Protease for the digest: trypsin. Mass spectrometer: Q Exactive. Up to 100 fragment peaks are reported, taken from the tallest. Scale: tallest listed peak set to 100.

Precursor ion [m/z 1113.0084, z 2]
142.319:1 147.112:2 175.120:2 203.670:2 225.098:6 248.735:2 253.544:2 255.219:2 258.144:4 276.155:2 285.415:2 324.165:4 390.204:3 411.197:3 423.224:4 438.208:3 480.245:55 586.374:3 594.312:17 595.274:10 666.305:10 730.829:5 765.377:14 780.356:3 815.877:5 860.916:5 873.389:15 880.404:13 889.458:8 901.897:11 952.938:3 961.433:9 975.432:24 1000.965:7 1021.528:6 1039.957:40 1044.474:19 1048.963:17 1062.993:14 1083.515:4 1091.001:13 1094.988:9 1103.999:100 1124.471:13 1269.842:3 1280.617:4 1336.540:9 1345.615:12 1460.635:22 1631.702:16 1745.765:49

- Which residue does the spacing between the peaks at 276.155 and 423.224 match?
  With a residue mass of 147.068, phenylalanine (F) matches the gap of 147.069.

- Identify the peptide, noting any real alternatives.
  * HSVNRPPTPDEDDVADGFEK, 99%

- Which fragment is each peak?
  y1 = 147.112, b2 = 225.098, y2-H2O = 258.144, y2 = 276.155, b3 = 324.165, y3 = 423.224, b4 = 438.208, y4 = 480.245, b5 = 594.312, y5 = 595.274, y6 = 666.305, b13^2+ = 730.829, y7 = 765.377, b14^2+ = 780.356, b15^2+ = 815.877, b16^2+ = 873.389, y8 = 880.404, b8 = 889.458, b17^2+ = 901.897, b18^2+ = 975.432, y18^2+ = 1000.965, b19^2+ = 1039.957, y19^2+ = 1044.474, b10-H2O = 1083.515, p-H2O^2+ = 1103.999, y10 = 1124.471, y12 = 1336.540, b12 = 1345.615, b13 = 1460.635, y15 = 1631.702, b16 = 1745.765

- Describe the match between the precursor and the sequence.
  m/z (calc) = 1113.0089; error = -0.5 ppm.

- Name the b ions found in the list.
  b2, b3, b4, b5, b8, b12, b13, b14, b15, b16, b17, b18 and b19.

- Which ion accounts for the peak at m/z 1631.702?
  The ion at m/z 1631.702 is y15, corresponding to the last 15 residues (PPTPDEDDVADGFEK), charge 1+.

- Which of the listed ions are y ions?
  y1, y2, y3, y4, y5, y6, y7, y8, y10, y12, y15, y18 and y19.